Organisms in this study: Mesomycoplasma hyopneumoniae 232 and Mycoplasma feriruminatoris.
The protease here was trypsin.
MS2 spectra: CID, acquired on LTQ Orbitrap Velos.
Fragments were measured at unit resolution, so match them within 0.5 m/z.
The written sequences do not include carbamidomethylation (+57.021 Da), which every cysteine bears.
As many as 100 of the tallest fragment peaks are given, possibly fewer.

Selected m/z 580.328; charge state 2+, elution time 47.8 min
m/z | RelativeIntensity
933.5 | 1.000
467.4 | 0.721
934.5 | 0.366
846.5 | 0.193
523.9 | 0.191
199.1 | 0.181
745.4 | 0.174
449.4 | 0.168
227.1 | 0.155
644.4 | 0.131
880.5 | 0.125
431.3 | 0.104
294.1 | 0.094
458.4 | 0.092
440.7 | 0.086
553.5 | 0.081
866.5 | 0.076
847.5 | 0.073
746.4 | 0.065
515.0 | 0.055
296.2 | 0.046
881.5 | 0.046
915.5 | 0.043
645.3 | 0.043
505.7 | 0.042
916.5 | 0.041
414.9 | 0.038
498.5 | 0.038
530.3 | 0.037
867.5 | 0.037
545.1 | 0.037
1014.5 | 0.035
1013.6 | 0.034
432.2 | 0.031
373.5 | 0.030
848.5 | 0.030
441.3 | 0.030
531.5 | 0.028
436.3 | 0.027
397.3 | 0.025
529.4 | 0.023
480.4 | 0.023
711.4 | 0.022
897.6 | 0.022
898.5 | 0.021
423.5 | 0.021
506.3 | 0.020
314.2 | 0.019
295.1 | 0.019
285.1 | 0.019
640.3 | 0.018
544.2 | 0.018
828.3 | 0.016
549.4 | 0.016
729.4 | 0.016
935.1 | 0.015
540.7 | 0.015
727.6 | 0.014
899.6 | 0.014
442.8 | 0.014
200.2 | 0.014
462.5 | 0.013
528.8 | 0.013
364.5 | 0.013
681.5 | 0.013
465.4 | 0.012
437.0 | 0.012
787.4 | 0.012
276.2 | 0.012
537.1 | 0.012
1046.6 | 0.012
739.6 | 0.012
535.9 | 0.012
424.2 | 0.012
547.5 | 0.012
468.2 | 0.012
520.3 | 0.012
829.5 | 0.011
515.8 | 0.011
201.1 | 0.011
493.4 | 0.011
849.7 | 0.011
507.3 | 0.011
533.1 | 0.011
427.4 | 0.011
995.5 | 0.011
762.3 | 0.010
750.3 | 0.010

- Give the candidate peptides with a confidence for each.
  LLSTTNVHFK
Estimated confidence: 99%

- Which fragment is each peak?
  199.1 a2 | 227.1 b2 | 294.1 y2 | 296.2 b3-H2O | 397.3 b4-H2O | 431.3 y3 | 432.2 y3 isotope | 458.4 y8-H2O^2+ | 467.4 y8^2+ | 523.9 y9^2+ | 530.3 y4 | 644.4 y5 | 645.3 y5 isotope | 711.4 b7-H2O | 745.4 y6 | 746.4 y6 isotope | 846.5 y7 | 847.5 y7 isotope | 866.5 b8 | 867.5 b8 isotope | 915.5 y8-H2O | 933.5 y8 | 934.5 y8 isotope | 1013.6 b9